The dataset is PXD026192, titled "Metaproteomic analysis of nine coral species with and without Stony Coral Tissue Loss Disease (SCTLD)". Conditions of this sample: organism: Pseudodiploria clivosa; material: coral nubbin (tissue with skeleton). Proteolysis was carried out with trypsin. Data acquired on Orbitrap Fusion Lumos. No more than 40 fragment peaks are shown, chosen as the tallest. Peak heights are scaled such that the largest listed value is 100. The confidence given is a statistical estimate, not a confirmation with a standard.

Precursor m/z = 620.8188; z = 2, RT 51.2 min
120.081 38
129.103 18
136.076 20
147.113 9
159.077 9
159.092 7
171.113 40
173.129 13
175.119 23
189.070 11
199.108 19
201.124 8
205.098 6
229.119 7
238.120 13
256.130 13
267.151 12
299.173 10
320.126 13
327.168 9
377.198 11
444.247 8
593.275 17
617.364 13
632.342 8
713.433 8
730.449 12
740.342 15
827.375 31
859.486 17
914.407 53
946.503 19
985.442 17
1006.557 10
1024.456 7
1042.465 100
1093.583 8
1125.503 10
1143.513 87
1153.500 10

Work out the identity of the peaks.
  175.119 y(1)
  617.364 y(5)
  730.449 y(6)
  859.486 y(7)
  1006.557 y(8)
  1093.583 y(9)
  713.433 y(6)-NH3
  120.081 immonium F

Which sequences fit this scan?
M(ox)SFEISEIIR
Reliability: 99%